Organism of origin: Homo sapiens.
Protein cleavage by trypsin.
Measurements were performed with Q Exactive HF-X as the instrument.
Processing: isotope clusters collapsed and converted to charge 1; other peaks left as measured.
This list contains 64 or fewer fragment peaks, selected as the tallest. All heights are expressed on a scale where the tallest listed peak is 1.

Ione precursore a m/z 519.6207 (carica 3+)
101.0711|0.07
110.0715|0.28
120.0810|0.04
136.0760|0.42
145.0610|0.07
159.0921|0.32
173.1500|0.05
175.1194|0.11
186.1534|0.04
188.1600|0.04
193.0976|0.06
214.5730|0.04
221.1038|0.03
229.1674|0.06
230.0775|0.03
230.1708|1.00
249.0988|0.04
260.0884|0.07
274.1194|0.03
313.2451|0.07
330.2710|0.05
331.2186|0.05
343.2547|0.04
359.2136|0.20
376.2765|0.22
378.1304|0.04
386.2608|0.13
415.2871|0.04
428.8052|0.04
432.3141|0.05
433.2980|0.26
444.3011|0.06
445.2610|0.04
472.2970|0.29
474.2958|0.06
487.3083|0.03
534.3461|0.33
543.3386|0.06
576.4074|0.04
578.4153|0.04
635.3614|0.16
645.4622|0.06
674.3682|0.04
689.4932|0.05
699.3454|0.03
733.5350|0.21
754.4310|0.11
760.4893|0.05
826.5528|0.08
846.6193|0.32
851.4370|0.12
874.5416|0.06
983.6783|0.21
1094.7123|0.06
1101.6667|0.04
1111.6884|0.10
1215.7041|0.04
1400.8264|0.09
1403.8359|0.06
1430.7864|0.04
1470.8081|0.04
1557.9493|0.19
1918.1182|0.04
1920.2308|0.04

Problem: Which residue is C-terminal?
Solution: Lysine, K.

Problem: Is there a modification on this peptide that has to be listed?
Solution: Yes, it carries a TMT 6/10/11-plex tag on K5 and a TMT 6/10/11-plex tag on K10.

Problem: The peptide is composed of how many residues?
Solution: 10 amino acid residues.

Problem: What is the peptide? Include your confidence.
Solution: SGDWK(tmt)GYTGK(tmt)
P(correct): 0.99

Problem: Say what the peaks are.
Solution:
230.1708  whole tag
136.0760  Y immonium
534.3461  y3
159.0921  W immonium
433.2980  y2
376.2765  y1
754.4310  y5
1111.6884  y6
145.0610  b2
260.0884  b3
415.2871  y2-H2O

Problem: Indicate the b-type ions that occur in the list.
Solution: b2 and b3.

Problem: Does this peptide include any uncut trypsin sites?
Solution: 1 missed: after K5.

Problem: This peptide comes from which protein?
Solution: Glucose-6-phosphate isomerase (GPI, P06744), residues 138 to 147.

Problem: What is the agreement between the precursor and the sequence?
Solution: The calculated m/z is 519.6206, so the error is +0.1 ppm.